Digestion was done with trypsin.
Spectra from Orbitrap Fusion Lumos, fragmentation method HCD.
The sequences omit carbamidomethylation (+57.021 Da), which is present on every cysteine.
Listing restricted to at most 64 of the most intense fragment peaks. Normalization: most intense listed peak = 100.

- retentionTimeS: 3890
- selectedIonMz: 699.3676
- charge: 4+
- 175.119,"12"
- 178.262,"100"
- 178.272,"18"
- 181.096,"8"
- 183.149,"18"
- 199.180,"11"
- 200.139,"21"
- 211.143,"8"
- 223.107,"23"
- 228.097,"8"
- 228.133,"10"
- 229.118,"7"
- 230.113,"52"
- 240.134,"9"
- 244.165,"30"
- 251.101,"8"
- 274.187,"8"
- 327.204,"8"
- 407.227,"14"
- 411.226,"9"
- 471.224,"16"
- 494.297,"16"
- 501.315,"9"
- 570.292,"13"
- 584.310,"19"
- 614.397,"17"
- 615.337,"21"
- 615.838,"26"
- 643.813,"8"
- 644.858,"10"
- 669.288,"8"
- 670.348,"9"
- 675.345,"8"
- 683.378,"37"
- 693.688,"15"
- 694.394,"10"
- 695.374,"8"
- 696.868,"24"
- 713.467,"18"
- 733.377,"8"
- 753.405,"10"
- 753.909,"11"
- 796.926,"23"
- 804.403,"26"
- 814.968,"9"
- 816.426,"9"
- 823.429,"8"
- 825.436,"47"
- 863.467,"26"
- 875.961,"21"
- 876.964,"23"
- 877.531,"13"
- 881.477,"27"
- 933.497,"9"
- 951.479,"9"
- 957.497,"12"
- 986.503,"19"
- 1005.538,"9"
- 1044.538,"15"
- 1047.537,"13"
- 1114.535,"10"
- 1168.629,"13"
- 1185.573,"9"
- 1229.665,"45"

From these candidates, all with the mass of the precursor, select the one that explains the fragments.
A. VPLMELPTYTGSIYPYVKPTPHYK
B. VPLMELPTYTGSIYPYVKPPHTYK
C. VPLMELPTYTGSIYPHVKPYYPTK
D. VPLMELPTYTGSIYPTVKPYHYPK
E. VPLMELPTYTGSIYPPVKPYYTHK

D
Matched b and y ions: 13 for A, 14 for B, 13 for C, 16 for D and 13 for E.

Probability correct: 99%
Ion assignments: {"y2": 244.165, "y3": 407.227, "y6": 804.403, "y10": 1229.665, "y10(2+)": 615.337, "y11(2+)": 696.868, "y12(2+)": 753.405, "y13(2+)": 796.926, "y14(2+)": 825.436, "y15(2+)": 875.961, "y15(3+)": 584.310, "y16(2+)": 957.497, "b5": 570.292, "b6": 683.378, "b8": 881.477, "b9": 1044.538, "y14-18(2+)": 816.426, "y18-18(2+)": 1047.537, "b8-18": 863.467, "internal PLME": 471.224, "y10(2+) M+1": 615.838, "y12(2+) M+1": 753.909}